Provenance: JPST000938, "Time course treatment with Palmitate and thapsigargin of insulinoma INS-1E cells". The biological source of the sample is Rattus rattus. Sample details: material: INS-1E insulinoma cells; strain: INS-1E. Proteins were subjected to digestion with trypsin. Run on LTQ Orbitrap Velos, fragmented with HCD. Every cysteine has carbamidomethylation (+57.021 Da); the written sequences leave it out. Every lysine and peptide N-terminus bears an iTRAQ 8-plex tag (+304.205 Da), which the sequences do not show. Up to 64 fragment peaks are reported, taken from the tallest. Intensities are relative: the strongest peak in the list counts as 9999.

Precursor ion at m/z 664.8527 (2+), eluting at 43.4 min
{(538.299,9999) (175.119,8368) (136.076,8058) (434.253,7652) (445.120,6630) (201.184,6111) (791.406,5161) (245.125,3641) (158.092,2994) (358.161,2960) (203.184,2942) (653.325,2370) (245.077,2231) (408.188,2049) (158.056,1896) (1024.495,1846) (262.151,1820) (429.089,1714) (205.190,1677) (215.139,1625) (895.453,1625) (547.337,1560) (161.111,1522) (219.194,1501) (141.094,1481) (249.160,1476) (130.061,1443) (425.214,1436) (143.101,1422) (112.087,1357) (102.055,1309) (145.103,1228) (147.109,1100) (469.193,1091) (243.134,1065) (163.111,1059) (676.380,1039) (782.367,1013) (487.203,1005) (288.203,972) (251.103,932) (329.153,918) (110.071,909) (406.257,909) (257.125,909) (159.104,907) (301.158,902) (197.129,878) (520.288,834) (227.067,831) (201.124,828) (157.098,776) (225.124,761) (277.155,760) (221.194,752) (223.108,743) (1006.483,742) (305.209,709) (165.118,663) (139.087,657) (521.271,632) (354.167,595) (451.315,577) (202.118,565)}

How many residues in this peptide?
It has 8 residues.

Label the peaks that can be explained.
175.119 (y(1)); 262.151 (y(2)); 425.214 (y(3)); 538.299 (y(4)); 653.325 (y(5)); 782.367 (y(6)); 895.453 (y(7)); 434.253 (b(1)); 547.337 (b(2)); 676.380 (b(3)); 791.406 (b(4)); 158.092 (y(1)-NH3); 245.125 (y(2)-NH3); 408.188 (y(3)-NH3); 520.288 (y(4)-H2O); 521.271 (y(4)-NH3); 406.257 (a(1)); 215.139 (internal IE-CO); 223.108 (internal YS-CO); 225.124 (internal IE-H2O); 227.067 (internal ED-H2O); 243.134 (internal IE); 245.077 (internal ED); 249.160 (internal LY-CO); 251.103 (internal YS); 277.155 (internal LY); 358.161 (internal IED); 102.055 (Imm-E); 112.087 (Imm-R-NH3); 136.076 (Imm-Y); 305.209 (whole tag)

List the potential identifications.
EIEDLYSR 99%

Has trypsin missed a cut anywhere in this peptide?
No missed cleavages.

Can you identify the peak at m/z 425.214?
m/z: 425.214 | Ion: y(3) | Description: the last 3 residues (YSR), charge 1+

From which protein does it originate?
Serine/threonine-protein kinase WNK4 (Wnk4, Q7TPK6, Rattus norvegicus), residues 1138 to 1145; the same sequence is also encoded elsewhere (other genes: 1).

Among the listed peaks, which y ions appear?
y1, y2, y3, y4, y5, y6 and y7.